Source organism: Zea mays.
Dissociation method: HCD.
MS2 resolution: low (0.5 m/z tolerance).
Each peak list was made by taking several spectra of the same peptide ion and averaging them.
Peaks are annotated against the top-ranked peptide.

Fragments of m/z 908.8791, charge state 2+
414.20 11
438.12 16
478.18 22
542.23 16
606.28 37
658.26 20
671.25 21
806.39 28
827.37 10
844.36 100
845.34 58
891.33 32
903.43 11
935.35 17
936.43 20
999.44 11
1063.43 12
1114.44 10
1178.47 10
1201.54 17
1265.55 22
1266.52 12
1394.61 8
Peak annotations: y4 (478.18), y5 +Q (606.28), y7 +TV (806.39), y8 +E (935.35), y9 +Q (1063.43), y10 +D (1178.47), y11 +S (1265.55), y12 +E (1394.61), y11 isotope (1266.52)
Putative IDs:
* AM(ox)GM(ox)ESDQETVQM(ox)VGR | 99%
PTMs: oxidation on M2, oxidation on M4 and oxidation on M13; Intensity explained: 32%; Bond coverage: 8 of 15